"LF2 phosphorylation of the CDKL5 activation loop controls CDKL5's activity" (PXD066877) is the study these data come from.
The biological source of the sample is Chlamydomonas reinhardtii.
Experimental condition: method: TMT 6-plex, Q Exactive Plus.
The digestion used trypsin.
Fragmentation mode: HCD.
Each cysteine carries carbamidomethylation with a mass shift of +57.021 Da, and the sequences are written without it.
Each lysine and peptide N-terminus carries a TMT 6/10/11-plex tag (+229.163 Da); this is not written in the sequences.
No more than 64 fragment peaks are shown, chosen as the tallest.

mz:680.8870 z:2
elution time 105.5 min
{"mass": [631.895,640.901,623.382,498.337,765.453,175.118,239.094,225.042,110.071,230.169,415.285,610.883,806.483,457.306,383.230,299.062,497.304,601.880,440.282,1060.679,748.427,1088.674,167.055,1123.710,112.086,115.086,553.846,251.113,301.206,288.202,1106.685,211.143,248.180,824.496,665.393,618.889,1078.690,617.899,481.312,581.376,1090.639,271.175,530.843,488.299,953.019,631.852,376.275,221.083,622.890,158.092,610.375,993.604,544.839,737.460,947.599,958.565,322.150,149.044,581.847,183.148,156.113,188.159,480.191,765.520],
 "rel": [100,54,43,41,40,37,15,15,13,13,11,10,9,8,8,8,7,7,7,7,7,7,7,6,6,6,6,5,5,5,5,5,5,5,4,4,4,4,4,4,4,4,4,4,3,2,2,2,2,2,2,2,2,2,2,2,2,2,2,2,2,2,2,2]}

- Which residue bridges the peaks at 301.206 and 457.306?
  A residue mass of 156.101, that of arginine (R), matches the observed gap of 156.100.

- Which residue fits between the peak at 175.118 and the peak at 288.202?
  Gap: 113.084 | Match: leucine or isoleucine (L/I) | Residue mass: 113.084

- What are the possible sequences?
  ARPQT(ph)PLIR (99%)

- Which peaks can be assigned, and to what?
  112.086 -> R-NH3 immonium | 158.092 -> y1-NH3 | 175.118 -> y1 | 183.148 -> PL-CO internal | 211.143 -> PL internal | 230.169 -> intact tag | 271.175 -> y2-NH3 | 288.202 -> y2 | 301.206 -> b1 | 383.230 -> b5-H3PO4 2+ | 440.282 -> b2-NH3 | 457.306 -> b2 | 481.312 -> y4-NH3 | 488.299 -> b7-H3PO4 2+ | 498.337 -> y4 | 544.839 -> b8-H3PO4 2+ | 581.376 -> y5-H3PO4 | 631.895 -> parent-H3PO4 2+ | 665.393 -> b4-NH3 | 765.453 -> b5-H3PO4 | 806.483 -> y7-H3PO4 | 1088.674 -> b8-H3PO4

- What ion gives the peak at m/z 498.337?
  m/z 498.337 is y4: the last 4 residues (PLIR), charge 1+.